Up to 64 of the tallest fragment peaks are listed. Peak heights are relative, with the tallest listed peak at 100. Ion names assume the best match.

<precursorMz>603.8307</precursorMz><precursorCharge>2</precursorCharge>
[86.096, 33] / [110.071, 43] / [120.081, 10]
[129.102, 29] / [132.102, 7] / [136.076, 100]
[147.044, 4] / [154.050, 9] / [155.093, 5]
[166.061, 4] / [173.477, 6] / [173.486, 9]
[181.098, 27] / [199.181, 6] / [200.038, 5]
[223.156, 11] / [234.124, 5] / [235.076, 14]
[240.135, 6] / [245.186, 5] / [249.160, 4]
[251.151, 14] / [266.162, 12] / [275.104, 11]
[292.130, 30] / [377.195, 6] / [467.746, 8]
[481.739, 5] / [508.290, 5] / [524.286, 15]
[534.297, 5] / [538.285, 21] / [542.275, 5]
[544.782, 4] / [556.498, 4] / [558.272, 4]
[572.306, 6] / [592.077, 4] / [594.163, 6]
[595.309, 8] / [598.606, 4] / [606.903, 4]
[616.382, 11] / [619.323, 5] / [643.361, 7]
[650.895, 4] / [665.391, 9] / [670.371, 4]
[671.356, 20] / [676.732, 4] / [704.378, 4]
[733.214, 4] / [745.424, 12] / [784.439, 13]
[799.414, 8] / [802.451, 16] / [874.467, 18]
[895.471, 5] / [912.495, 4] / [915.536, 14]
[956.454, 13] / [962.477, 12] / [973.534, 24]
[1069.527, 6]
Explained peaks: 132.10 [y1 +L]; 245.19 [y2 +L]; 665.39 [y5 +KEY]; 802.45 [y6 +H]; 915.54 [y7 +I]; 292.13 [b2 +YQ]; 542.28 [b4 +IH]; 670.37 [b5 +K]; 799.41 [b6 +E]; 962.48 [b7 +Y]; 481.74 [b7(2+)]; 538.29 [b8(2+) +L]; 784.44 [y6-18]; 275.10 [b2-17]; 223.16 [int(IH-28)]; 251.15 [int(IH)]; 266.16 [int(HK)]; 508.29 [int(IHKE)]; 534.30 [int(KEYL)]; 558.27 [int(HKEY)]; 86.10 [imm. L/I]; 110.07 [imm. H]; 136.08 [imm. Y]
Ranking:
1. YQIHKEYLL | 99%
PTMs: none | Chemical formula: C58H87N13O15 | Calculated monoisotopic mass: 1205.6445 Da | Mass error: +2.0 ppm | Bonds covered: 7 of 8 | Protein's organism: Homo sapiens | Neutral mass: 1205.647 Da | Residues whose order the peaks leave open: Y1-Q2

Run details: Biological source: Homo sapiens. Conditions of this sample: run type: fraction series; strain: SK-N-MC expressing HLA-A*02:01; material: cells; health: Ewing sarcoma; treatment: interferon gamma; dose: 100 IU/mL; time: 24 h; extract: HLA class I peptides (bb7.2 immunoprecipitation); fraction: 1. Proteolytic digestion was not part of the sample preparation. Acquisition details: instrument Orbitrap Fusion, fragmentation HCD.